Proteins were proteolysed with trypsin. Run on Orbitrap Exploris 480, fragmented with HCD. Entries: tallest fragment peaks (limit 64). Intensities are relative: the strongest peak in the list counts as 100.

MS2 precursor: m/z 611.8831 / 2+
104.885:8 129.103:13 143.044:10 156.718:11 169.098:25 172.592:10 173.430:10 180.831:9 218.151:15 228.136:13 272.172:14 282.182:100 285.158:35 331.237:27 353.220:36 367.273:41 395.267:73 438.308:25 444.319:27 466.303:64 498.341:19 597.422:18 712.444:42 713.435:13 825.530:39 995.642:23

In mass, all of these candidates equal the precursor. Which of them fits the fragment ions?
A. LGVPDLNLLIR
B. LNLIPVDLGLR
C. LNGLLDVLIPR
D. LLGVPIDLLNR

C - LNGLLDVLIPR. Matched b and y ions per candidate: 0 for A, 2 for B, 7 for C and 0 for D.

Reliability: 99%
Fragment matches: y6 (712.444), y7 (825.530), b3 (285.158), y9 (995.642), y4 (498.341), y5 (597.422), y2 (272.172), b2 (228.136)